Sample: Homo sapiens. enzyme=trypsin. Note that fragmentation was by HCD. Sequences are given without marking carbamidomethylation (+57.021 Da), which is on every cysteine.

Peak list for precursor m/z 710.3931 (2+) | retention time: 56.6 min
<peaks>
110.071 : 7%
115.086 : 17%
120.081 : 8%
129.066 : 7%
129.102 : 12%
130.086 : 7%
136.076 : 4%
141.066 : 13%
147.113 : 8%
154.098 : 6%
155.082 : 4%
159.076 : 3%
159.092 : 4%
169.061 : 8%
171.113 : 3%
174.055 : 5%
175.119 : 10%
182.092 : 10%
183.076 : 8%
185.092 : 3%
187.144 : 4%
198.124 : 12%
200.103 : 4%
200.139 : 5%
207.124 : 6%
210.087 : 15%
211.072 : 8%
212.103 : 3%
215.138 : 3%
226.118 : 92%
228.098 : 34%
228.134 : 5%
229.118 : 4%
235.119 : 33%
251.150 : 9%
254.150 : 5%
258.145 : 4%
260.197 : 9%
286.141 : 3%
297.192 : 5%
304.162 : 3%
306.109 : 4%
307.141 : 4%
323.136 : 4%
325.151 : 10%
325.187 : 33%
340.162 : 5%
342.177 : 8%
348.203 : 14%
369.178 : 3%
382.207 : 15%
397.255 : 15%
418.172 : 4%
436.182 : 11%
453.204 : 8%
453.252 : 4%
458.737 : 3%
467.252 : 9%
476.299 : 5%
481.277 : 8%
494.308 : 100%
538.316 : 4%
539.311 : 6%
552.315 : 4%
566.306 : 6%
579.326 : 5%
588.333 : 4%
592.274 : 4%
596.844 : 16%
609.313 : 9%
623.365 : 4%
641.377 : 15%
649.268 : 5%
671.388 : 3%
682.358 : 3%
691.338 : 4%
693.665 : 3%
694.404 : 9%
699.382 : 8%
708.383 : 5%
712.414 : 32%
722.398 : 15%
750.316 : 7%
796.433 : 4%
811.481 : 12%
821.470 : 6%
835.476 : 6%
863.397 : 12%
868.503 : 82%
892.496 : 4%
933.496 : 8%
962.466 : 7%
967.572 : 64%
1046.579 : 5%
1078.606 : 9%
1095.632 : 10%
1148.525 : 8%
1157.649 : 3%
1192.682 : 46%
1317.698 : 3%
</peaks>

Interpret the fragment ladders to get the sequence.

The precursor at m/z 710.3931 with charge 2+ has a neutral mass of 1418.772 Da.

Series: y; read from: C-terminus; start: water plus a proton (19.018):
y1 147.113: +128.095 = K
y2 260.197: +113.084 = L/I
y3 397.255: +137.058 = H
y4 494.308: +97.053 = P
y5 641.377: +147.069 = F
y6 712.414: +71.037 = A
y7 811.481: +99.067 = V
y8 868.503: +57.022 = G
y9 967.572: +99.069 = V
y10 1095.632: +128.060 = Q
y11 1192.682: +97.050 = P
Subtract the last y ion from the whole peptide (MH+): 227.10 = an open gap

b series | from N-terminus | start H+ (1.007):
b(n) 228.098: +227.091 = an open gap
b(n) 325.151: +97.053 = P
b(n) 453.204: +128.053 = Q

What the steps support is <gap 227.091>PQVGVAFPHLK; they leave the rest open. I and L are not distinguished.

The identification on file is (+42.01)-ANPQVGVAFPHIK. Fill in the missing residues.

227.091 Da is (+42.01)-AN, whose residues add up to 227.091.
Whole peptide: calculated 1418.767 Da, measured 1418.772.

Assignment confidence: 99%
Annotation: {"y1": 147.113, "y2": 260.197, "y3": 397.255, "y4": 494.308, "y5": 641.377, "y6": 712.414, "y7": 811.481, "y8": 868.503, "y9": 967.572, "y10": 1095.632, "y11": 1192.682, "y11++": 596.844, "b2": 228.098, "b3": 325.151, "b4": 453.204, "y1-H2O": 129.102, "y1-NH3": 130.086, "y4-H2O": 476.299, "y10-NH3": 1078.606, "y11-NH3++": 588.333, "b2-H2O": 210.087, "b2-NH3": 211.072, "b3-H2O": 307.141, "b4-NH3": 436.182, "b6-NH3": 592.274, "b7-NH3": 691.338, "a2": 200.103, "int(VA)": 171.113, "int(PQ-CO)": 198.124, "int(QV-CO)": 200.139, "int(PH-CO)": 207.124, "int(NP)": 212.103, "int(PQ)": 226.118, "int(QV)": 228.134, "int(PH)": 235.119, "int(HI)": 251.150, "int(PQV)": 325.187, "int(NPQ)": 340.162, "int(PHI)": 348.203, "int(PQVG)": 382.207, "int(PQVGV)": 481.277, "int(PQVGVA)": 552.315, "H immonium": 110.071, "F immonium": 120.081}